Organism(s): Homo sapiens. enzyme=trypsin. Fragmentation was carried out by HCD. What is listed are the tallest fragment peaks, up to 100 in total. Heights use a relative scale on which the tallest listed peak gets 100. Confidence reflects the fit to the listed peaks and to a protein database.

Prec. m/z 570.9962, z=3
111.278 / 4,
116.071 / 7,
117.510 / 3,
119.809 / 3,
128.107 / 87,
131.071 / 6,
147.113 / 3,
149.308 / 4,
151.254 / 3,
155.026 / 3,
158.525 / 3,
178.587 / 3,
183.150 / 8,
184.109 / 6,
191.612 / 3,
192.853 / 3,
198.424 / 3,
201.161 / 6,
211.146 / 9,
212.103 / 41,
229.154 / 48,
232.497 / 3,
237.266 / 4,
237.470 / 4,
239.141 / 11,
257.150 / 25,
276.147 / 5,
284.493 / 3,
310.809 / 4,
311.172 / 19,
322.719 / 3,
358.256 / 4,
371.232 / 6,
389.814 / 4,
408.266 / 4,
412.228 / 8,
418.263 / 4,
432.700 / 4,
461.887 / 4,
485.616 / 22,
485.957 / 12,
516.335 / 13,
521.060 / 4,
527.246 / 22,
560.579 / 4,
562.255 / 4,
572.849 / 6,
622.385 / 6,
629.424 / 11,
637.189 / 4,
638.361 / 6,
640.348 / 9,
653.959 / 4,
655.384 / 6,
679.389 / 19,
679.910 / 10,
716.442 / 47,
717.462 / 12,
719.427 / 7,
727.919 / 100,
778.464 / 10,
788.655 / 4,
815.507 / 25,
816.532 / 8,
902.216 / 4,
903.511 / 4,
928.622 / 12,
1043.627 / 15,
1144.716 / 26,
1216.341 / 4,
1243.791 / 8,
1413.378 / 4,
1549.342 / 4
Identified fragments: y1 (147.113); y5 (516.335); y7 (716.442); y8 (815.507); y8++ (408.266); y10 (1043.627); y11++ (572.849); y13++ (679.389); y14++ (727.919); y14+++ (485.616); b2 (257.150); b2-H2O (239.141); a1 (128.107); a2 (229.154); int PN-CO (184.109); int PN (212.103); int PNV (311.172); int VSIA (371.232); int PNVTD (527.246)
Rank 1: (+42.01)-LTPNVTDIVSIARAAK 0.99
Modified residues: acetylation on the N-terminus
Chemical formula: C75H131N21O24
Precursor error: -0.5 ppm
Matched intensity: 63%
Bonds covered: 8 of 15
Organism: Homo sapiens
Measured neutral mass: 1709.967 Da
Stretches of unproven order: L1-T2, N4-V5, D7-I8, S10-I11, A12-A15